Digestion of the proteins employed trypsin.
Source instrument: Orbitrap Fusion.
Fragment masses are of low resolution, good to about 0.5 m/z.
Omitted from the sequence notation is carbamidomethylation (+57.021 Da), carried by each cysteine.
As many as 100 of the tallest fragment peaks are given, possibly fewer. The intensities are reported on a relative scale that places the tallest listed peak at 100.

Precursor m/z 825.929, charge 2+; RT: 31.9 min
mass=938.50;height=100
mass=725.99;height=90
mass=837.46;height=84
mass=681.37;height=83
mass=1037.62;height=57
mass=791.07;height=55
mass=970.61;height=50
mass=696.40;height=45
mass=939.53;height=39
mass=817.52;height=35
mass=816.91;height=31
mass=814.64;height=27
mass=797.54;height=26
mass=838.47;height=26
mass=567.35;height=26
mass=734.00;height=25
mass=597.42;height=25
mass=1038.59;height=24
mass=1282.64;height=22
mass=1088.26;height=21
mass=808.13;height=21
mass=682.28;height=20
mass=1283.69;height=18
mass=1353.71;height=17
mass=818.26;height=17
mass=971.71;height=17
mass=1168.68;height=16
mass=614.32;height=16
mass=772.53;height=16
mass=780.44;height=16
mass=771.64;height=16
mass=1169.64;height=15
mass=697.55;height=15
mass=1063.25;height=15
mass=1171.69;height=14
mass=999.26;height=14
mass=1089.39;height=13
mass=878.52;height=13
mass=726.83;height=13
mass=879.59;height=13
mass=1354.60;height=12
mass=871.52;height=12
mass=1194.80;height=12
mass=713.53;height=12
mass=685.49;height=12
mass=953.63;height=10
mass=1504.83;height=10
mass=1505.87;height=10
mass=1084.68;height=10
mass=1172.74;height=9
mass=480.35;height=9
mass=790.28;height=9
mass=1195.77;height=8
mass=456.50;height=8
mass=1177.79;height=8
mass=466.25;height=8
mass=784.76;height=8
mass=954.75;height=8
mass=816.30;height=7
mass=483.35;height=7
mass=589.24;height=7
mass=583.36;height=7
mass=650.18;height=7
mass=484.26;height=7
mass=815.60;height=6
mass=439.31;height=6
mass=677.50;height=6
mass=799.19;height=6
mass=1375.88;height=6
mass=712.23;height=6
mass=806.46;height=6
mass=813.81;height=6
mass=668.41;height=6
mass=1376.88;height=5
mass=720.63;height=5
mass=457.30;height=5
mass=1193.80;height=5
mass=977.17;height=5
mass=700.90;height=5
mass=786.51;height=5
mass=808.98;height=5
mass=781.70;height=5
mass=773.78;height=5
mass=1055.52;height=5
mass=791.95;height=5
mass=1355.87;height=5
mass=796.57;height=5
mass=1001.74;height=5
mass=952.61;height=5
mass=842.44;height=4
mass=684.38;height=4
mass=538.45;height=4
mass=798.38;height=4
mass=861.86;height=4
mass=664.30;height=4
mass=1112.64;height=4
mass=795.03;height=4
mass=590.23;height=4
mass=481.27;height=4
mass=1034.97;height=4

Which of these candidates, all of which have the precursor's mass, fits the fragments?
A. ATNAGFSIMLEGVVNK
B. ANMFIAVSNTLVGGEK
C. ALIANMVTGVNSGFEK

Choice C (ALIANMVTGVNSGFEK). Matched b and y ions stand at 3 for A, 4 for B and 23 for C.

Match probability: 0.99
Fragment annotation: y(9) (938.50); y(8) (837.46); y(6) (681.37); y(10) (1037.62); b(10) (970.61); b(7)-17 (696.40); y(9) 13C (939.53); parent-18^2 (816.91); b(8) (814.64); b(8)-17 (797.54); y(8) 13C (838.47); y(5) (567.35); y(14)^2 (734.00); b(6)-17 (597.42); y(10) 13C (1038.59); y(12) (1282.64); y(6) 13C (682.28); y(12) 13C (1283.69); y(13) (1353.71); b(10) 13C (971.71); y(11) (1168.68); b(6) (614.32); y(7) (780.44); b(7)-17 13C (697.55); b(12) (1171.69); y(13) 13C (1354.60); b(9) (871.52); b(7) (713.53); a(7) (685.49); b(10)-17 (953.63); b(15) (1504.83); b(15) 13C (1505.87); b(11) (1084.68); b(12) 13C (1172.74); y(4) (480.35); b(5)-17 (466.25); b(10)-17 13C (954.75); b(5) (483.35); b(8) 13C (815.60); y(13)^2 (677.50); b(14) (1375.88); b(14) 13C (1376.88); a(8) (786.51); b(8)-18 (796.57); b(10)-18 (952.61); b(8)-17 13C (798.38); y(6)-17 (664.30); y(4) 13C (481.27)